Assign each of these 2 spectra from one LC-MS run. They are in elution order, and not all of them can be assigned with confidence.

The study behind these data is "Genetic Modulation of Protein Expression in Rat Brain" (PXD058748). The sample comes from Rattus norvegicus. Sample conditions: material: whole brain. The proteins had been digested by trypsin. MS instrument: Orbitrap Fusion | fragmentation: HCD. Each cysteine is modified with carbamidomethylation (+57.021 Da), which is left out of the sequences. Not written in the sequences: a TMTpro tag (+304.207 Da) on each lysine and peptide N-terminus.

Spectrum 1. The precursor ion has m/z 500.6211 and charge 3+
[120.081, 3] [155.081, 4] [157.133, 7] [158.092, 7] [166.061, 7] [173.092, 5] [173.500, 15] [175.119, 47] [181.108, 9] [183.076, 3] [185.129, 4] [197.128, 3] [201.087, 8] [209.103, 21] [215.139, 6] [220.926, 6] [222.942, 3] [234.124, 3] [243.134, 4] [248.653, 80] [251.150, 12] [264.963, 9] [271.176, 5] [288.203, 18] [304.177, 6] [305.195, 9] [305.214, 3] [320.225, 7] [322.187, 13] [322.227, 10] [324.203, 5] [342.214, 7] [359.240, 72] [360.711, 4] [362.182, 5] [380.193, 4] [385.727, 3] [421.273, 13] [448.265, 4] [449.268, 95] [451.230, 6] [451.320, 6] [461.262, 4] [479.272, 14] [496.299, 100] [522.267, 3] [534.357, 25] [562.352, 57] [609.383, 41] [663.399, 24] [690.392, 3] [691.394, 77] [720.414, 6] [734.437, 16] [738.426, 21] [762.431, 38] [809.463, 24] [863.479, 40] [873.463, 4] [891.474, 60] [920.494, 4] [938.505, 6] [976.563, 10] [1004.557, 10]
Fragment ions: nothing assigned
Best hit: no reliable match
Measured neutral mass: 1498.841 Da

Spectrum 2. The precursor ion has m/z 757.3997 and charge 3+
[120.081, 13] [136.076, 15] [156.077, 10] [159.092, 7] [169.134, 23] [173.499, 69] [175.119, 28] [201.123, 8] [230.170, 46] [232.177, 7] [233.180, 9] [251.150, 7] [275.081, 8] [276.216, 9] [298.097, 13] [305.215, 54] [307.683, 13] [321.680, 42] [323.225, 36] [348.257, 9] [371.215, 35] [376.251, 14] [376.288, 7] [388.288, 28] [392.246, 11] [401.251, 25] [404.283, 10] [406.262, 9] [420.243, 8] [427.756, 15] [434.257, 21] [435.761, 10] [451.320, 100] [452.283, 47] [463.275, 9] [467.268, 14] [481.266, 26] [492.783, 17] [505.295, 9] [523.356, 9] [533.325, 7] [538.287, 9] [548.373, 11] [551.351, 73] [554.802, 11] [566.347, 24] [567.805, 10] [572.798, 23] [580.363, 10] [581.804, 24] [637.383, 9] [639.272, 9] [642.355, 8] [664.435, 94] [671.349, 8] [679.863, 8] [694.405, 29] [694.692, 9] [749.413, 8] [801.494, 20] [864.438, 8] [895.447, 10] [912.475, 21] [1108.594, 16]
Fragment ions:
- y1 +K, 451.32
- y2 +E, 580.36
- b1 +E, 434.26
- b2 +A, 505.30
- b3 +H, 642.36
- b3²⁺, 321.68
- b4²⁺ +V, 371.22
- b5²⁺ +L, 427.76
- b6²⁺ +A, 463.28
- a1, 406.26
- immonium F, 120.08
- whole tag, 305.22
Best hit: EAHVLAFQTMEEEK, 0.55
Measured neutral mass: 2269.177 Da